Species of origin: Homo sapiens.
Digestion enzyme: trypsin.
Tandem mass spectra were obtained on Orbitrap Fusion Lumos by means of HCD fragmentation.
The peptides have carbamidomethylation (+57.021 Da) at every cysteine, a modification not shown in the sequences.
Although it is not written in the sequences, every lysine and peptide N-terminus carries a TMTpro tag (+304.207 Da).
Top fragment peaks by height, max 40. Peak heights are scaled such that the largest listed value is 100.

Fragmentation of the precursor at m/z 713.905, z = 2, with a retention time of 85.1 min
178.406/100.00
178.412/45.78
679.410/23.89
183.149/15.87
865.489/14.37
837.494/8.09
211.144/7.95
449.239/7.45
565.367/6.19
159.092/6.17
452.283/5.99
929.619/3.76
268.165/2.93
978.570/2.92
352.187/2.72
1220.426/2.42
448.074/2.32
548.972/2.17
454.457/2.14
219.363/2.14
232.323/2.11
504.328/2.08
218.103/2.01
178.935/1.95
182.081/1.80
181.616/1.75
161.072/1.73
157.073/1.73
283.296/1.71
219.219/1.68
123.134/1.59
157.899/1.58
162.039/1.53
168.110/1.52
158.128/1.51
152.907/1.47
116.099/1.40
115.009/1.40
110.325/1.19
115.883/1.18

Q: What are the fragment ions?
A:
y1 +Y	182.081
y3 +LG	352.187
y4 +P	449.239
b1 +F	452.283
b2 +L	565.367
b3 +N	679.410
b4 +W	865.489
b5 +I	978.570
a4	837.494
int. PLG	268.165
imm W	159.092

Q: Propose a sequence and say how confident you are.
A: FLNWIPLGY [confident, 99%]

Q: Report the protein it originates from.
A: Exportin-1 (XPO1, O14980), residues 232 to 240.

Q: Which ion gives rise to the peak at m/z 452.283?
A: For m/z 452.283, the assignment is b1: the first residue (F), charge 1+.

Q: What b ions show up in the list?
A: b1, b2, b3, b4 and b5.